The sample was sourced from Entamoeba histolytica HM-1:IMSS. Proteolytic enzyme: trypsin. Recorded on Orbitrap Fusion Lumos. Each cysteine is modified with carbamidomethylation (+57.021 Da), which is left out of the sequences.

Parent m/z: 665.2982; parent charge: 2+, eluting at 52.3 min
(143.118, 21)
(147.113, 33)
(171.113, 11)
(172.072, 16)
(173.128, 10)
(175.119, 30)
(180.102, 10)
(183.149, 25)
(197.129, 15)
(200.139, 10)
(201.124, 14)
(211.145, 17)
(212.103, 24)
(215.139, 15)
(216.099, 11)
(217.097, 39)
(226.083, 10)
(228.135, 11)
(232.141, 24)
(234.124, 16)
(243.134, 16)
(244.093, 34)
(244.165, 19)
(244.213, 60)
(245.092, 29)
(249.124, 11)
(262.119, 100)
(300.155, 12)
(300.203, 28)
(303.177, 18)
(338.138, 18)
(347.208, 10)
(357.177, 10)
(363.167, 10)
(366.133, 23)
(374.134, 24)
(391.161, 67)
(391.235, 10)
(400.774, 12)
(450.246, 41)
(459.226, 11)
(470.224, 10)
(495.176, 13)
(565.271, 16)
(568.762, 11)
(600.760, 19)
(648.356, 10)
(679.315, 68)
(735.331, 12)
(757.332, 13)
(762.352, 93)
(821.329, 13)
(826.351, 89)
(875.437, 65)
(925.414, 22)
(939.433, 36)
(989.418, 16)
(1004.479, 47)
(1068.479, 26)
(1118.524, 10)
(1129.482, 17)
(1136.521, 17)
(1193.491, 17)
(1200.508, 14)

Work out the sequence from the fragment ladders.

The precursor, m/z 665.2982 with charge state 2+, has neutral mass 1328.582 Da.

Beginning at water plus a proton (19.018), read the y ions from the C-terminus:
y1 175.119: +156.101 = R
y2 232.141: +57.022 = G
y3 303.177: +71.036 = A
y4 450.246: +147.069 = F
y5 565.271: +115.025 = D
y6 679.315: +114.044 = N
y7 826.351: +147.036 = M(+15.99)
y8 939.433: +113.082 = L/I
y9 1068.479: +129.046 = E
Spacing between the final y ion and MH+: 261.11 = a gap (could be F + N, in either order)

From a start of one proton (1.007), the b ions read from the N-terminal end:
b2 262.119: +261.112 = a gap (could be F + N, in either order)
b3 391.161: +129.042 = E

The steps fix {261.112}ELM(ox)NDFAGR, where a mass stands for residues that they leave open. Read L as L or I.

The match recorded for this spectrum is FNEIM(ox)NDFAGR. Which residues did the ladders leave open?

261.112: FN, 261.111 by calculation
Peptide mass: 1328.582 Da (calculated).

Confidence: 99%
Marked peaks: 175.119 [y_1], 232.141 [y_2], 234.124 [a_2], 245.092 [b_2-NH3], 262.119 [b_2], 303.177 [y_3], 357.177 [int NEI], 363.167 [a_3], 374.134 [b_3-NH3], 391.161 [b_3], 450.246 [y_4], 470.224 [y_8++], 565.271 [y_5], 679.315 [y_6], 762.352 [y_7-CH4SO], 826.351 [y_7], 875.437 [y_8-CH4SO], 939.433 [y_8], 1004.479 [y_9-CH4SO], 1068.479 [y_9], 1118.524 [y_10-CH4SO]